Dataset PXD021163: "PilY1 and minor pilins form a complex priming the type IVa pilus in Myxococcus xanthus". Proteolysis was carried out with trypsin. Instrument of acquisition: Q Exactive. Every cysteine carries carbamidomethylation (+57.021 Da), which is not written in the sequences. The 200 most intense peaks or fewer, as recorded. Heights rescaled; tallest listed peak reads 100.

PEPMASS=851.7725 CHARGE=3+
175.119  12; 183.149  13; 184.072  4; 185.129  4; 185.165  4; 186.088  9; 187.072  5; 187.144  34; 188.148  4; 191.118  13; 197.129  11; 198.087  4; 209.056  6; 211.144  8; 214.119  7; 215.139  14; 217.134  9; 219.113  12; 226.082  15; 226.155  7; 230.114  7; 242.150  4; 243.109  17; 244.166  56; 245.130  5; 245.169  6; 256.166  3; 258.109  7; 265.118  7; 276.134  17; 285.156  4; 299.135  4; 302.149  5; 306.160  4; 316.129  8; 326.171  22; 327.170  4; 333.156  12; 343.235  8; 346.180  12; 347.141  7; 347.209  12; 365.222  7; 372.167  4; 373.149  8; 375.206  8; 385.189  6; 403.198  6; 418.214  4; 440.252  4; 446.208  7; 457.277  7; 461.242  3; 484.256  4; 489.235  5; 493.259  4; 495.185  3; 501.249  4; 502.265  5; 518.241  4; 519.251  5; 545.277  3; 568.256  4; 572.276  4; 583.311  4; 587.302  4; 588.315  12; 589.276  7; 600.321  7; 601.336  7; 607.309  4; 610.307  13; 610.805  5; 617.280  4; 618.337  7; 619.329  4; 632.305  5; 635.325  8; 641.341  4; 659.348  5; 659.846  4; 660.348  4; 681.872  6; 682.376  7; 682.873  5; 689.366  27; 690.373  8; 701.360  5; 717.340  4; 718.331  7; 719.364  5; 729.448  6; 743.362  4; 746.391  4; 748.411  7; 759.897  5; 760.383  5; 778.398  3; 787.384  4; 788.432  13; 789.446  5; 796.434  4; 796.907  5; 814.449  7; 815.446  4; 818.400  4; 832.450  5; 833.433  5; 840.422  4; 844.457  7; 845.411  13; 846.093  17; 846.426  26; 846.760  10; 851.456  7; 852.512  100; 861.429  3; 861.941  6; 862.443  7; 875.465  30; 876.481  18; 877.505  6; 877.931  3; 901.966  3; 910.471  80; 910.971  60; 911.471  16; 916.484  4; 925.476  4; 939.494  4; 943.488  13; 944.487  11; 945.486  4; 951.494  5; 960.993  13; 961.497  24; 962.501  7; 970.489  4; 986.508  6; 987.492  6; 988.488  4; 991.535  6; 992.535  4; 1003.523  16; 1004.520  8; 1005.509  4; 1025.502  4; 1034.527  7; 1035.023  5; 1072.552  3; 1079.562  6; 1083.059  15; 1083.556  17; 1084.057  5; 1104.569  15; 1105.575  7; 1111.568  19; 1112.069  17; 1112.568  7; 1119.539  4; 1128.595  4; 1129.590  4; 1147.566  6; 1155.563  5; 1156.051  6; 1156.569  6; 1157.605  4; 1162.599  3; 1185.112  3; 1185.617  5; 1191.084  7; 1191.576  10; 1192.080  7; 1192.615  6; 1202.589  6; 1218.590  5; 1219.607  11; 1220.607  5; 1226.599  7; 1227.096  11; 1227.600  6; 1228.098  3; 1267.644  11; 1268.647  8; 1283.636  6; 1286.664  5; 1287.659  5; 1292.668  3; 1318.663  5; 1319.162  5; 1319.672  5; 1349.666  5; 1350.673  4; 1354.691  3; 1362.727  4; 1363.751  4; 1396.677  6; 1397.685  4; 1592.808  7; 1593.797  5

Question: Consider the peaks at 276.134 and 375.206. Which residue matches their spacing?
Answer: The distance between the peaks is 99.072, which fits the residue mass of valine (V), 99.068.

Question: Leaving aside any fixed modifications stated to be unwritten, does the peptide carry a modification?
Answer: No reportable modification.

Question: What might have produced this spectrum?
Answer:
1. AFGVGSVTLEPVEYTQSVTMNVPK [confident, 99%]

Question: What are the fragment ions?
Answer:
244.166  y2
343.235  y3
457.277  y4
588.315  y5
689.366  y6
788.432  y7
875.465  y8
1003.523  y9
502.265  y9^2+
1104.569  y10
1267.644  y11
1396.677  y12
1592.808  y14
796.907  y14^2+
861.429  y15^2+
219.113  b2
276.134  b3
375.206  b4
519.251  b6
719.364  b8
832.450  b9
961.497  b10
1157.605  b12
1286.664  b13
226.155  y2-18
440.252  y4-17
986.508  y9-17
493.259  y9-18^2+
501.249  b6-18
600.321  b7-18
701.360  b8-18
814.449  b9-18
943.488  b10-18
191.118  a2
347.209  a4
846.093  precursor-17^3+
214.119  int. GVG
326.171  int. EPV
347.141  int. TMN
446.208  int. VTMN
489.235  int. PVEY
245.169  y2 13C
690.373  y6 13C
815.446  b9-18 13C
846.426  precursor-17^3+ 13C
846.760  precursor-17^3+ 13C2
944.487  b10-18 13C
945.486  b10-18 13C2
962.501  b10 13C
1004.520  y9 13C
1105.575  y10 13C
1268.647  y11 13C
1287.659  b13 13C
1397.685  y12 13C

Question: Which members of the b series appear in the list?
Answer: b2, b3, b4, b6, b8, b9, b10, b12 and b13.

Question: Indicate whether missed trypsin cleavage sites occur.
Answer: None.